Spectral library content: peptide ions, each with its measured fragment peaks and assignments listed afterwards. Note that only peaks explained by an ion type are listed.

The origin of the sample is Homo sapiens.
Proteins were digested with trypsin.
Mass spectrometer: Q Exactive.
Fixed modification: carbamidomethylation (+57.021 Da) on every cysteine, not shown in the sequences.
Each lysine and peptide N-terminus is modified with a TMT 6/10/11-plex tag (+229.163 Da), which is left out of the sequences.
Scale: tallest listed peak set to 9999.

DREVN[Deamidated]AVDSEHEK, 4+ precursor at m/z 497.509
(110.071,9999) [imm. H], (112.087,395) [imm. R-17], (143.118,749) [int AV-28], (171.113,374) [int AV], (230.170,4165) [whole tag], (239.114,377) [int EH-28], (249.098,662) [int EH-18], (251.152,922) [b2^2+], (267.108,634) [int EH], (315.673,1189) [b3^2+]
(321.692,1470) [y3^2+], (345.196,1852) [b1], (365.207,447) [b4^2+], (376.275,4968) [y1], (422.721,7109) [b5^2+], (458.239,872) [b6^2+], (484.273,598) [b2-17], (487.307,918) [y2-18], (505.317,5288) [y2], (565.287,2082) [b8^2+]
(608.804,542) [b9^2+], (613.313,1266) [b3-17], (642.377,1319) [y3], (673.322,407) [b10^2+], (712.383,374) [b4-17], (827.408,340) [b5-17], (844.438,471) [b5], (898.444,338) [b6-17], (915.472,336) [b6]
Confidence: 99%

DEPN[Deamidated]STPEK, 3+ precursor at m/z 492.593
(181.097,305) [int TP-18], (199.107,1760) [int TP], (213.087,1171) [int PN[Deamidated]], (227.102,634) [int EP], (230.170,6166) [whole tag], (292.684,313) [y3-18^2+], (301.689,2737) [y3^2+], (345.196,6518) [b1], (359.249,352) [y1-17], (376.275,9838) [y1]
(446.244,5068) [a2], (456.228,1893) [b2-18], (474.239,9999) [b2], (487.307,1991) [y2-18], (505.317,9970) [y2], (571.291,1064) [b3], (602.370,7514) [y3], (668.304,295) [b4-18], (686.318,5556) [b4], (745.355,969) [a5]
(755.339,3469) [b5-18], (773.350,1665) [b5]
Confidence: 99%